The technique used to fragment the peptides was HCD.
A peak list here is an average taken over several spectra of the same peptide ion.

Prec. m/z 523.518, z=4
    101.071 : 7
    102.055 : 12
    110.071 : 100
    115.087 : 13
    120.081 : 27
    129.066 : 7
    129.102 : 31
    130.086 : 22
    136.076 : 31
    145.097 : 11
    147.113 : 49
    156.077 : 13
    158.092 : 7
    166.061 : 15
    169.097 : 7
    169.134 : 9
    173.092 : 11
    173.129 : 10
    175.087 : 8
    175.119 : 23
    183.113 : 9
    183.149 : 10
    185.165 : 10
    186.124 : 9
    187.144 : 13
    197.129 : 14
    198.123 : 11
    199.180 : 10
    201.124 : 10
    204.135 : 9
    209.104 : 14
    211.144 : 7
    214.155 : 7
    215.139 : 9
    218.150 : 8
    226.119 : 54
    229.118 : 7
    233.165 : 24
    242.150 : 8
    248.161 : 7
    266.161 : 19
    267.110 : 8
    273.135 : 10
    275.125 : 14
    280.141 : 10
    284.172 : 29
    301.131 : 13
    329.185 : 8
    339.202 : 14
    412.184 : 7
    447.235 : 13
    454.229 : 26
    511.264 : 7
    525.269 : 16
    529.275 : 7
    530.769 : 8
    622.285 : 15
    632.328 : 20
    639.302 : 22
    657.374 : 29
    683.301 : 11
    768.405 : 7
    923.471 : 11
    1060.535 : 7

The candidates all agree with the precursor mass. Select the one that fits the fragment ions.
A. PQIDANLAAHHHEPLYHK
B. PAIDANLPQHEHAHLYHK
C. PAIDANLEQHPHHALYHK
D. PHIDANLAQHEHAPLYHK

A (PQIDANLAAHHHEPLYHK).

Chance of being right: 99%
Fragment matches:
  101.071 imm Q
  102.055 imm E
  110.071 imm H
  129.102 y1-H2O
  130.086 y1-NH3
  136.076 imm Y
  147.113 y1
  183.149 PL-CO internal
  198.123 a2
  201.124 ID-CO internal
  209.104 AH internal
  211.144 PL internal
  214.155 QI-CO internal
  226.119 b2
  229.118 ID internal
  242.150 QI internal
  266.161 y2-H2O
  267.110 HE internal
  273.135 YH-CO internal
  275.125 HH internal
  280.141 AAH internal
  284.172 y2
  301.131 YH internal
  329.185 y5++
  339.202 b3
  412.184 HHH internal
  447.235 y3
  454.229 b4
  511.264 PLYH internal
  525.269 b5
  530.769 y8++
  622.285 b6-NH3
  639.302 b6
  657.374 y5
  768.405 y6-H2O
  923.471 y7
  1060.535 y8